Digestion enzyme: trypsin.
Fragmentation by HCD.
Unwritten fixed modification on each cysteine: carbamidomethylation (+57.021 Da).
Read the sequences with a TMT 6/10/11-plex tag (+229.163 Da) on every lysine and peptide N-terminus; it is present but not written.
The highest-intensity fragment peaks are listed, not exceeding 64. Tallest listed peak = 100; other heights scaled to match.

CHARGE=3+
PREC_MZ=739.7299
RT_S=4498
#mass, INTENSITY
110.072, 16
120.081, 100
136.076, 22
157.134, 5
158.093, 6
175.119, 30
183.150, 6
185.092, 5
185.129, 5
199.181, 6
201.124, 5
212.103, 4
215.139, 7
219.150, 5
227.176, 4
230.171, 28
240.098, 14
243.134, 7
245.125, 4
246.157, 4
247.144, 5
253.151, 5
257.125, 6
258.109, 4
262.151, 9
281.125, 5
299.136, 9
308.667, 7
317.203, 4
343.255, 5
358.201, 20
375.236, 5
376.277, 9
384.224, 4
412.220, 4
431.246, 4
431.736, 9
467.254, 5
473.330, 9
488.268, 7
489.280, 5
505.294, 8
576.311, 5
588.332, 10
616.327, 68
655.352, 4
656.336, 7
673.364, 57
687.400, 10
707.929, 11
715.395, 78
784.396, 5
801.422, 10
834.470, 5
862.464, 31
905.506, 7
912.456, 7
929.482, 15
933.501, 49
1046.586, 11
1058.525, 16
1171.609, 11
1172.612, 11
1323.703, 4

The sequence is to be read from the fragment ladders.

A precursor at m/z 739.7299 with charge 3+ means a neutral mass of 2216.168 Da.

Series: y; read from: C-terminus; start: water plus a proton (19.018):
y1 175.119: +156.101 = R
y2 262.151: +87.032 = S
y3 375.236: +113.085 = L/I
y4 489.280: +114.044 = N
y5 576.311: +87.031 = S
y6 673.364: +97.053 = P
y7 801.422: +128.058 = Q
y8 929.482: +128.060 = Q
y9 1058.525: +129.043 = E
y10 1171.609: +113.084 = L/I
How far from the last y ion to MH+? 1045.57 = a gap, not read here

Here is the b series, read from the N-terminus and starting from a proton (1.007):
b1 317.203: +316.196 = S with the terminal +229.16
b2 431.246: +114.043 = N
b3 488.268: +57.022 = G
b4 616.327: +128.059 = Q
b5 715.395: +99.068 = V
b6 862.464: +147.069 = F
b7 933.501: +71.037 = A
b8 1046.586: +113.085 = L/I

Matched peptide: SNGQVFAILEQQPSNLSR. Calculated mass: 2216.175 Da. Note that the steps do not separate L from I.

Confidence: high
Identified fragments: 120.081 is Imm-F | 157.134 is int. AI-CO | 158.093 is y_1-NH3+ | 175.119 is y_1+ | 185.092 is int. PS | 185.129 is int. AI | 199.181 is int. IL-CO | 201.124 is int. LS | 215.139 is int. LE-CO | 219.150 is int. VF-CO | 227.176 is int. IL | 230.171 is whole tag | 240.098 is int. EQ-H2O | 243.134 is int. LE | 245.125 is y_2-NH3+ | 247.144 is int. VF | 257.125 is int. QQ | 258.109 is int. EQ | 262.151 is y_2+ | 281.125 is int. PSN-H2O | 299.136 is int. PSN | 317.203 is b_1+ | 375.236 is y_3+ | 412.220 is int. PSNL | 431.246 is b_2+ | 488.268 is b_3+ | 489.280 is y_4+ | 576.311 is y_5+ | 588.332 is a_4+ | 616.327 is b_4+ | 655.352 is y_6-H2O+ | 656.336 is y_6-NH3+ | 673.364 is y_6+ | 687.400 is a_5+ | 715.395 is b_5+ | 784.396 is y_7-NH3+ | 801.422 is y_7+ | 834.470 is a_6+ | 862.464 is b_6+ | 905.506 is a_7+ | 912.456 is y_8-NH3+ | 929.482 is y_8+ | 933.501 is b_7+ | 1046.586 is b_8+ | 1058.525 is y_9+ | 1171.609 is y_10+ | 1172.612 is y_10+ 13C